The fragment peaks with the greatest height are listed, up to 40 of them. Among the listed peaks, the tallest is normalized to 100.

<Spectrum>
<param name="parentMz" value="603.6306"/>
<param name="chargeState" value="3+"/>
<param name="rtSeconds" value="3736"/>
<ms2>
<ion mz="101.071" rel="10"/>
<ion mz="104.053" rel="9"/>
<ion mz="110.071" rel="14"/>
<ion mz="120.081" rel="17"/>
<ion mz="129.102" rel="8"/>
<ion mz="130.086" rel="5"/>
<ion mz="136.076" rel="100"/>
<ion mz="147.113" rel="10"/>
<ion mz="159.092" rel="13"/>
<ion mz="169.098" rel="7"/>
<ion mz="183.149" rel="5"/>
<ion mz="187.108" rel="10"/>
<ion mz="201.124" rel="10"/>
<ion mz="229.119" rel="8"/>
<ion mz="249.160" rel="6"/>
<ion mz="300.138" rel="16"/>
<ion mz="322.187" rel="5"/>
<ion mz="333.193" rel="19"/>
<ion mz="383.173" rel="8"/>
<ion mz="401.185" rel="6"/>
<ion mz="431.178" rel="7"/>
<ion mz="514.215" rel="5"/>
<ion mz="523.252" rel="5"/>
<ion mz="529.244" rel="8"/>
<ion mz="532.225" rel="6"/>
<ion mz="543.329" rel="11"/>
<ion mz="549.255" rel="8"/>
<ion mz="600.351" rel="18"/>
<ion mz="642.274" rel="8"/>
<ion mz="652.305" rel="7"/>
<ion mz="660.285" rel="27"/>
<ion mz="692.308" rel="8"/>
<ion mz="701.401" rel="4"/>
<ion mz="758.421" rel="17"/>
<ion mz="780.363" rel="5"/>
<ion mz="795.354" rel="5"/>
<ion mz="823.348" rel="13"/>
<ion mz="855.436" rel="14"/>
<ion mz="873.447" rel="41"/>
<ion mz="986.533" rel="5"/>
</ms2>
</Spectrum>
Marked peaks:
147.113 → y_1
333.193 → y_2
543.329 → y_4
600.351 → y_5
701.401 → y_6
758.421 → y_7
873.447 → y_8
986.533 → y_9
300.138 → b_3
431.178 → b_4
532.225 → b_5
660.285 → b_6
823.348 → b_7
129.102 → y_1-H2O
130.086 → y_1-NH3
855.436 → y_8-H2O
514.215 → b_5-H2O
642.274 → b_6-H2O
795.354 → a_7
169.098 → int PA
201.124 → int ID-CO
229.119 → int ID
401.185 → int PAMT
529.244 → int PAMTQ
692.308 → int PAMTQY
101.071 → imm(Q)
104.053 → imm(M)
136.076 → imm(Y)
159.092 → imm(W)
Suggested sequence: MPAMTQYIDGTGPLWK [99%]
Mods: none
Formula: C82H125N19O23S2
Calculated mass: 1807.8637 Da
Precursor mass error: +3.5 ppm
Matched intensity: 82%
Bond coverage: 12 of 15
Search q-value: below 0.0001
Order not fixed by the main ion series: M1-A3, P13-L14

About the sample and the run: Peptides were generated by digestion with trypsin. Tandem mass spectra were obtained by HCD.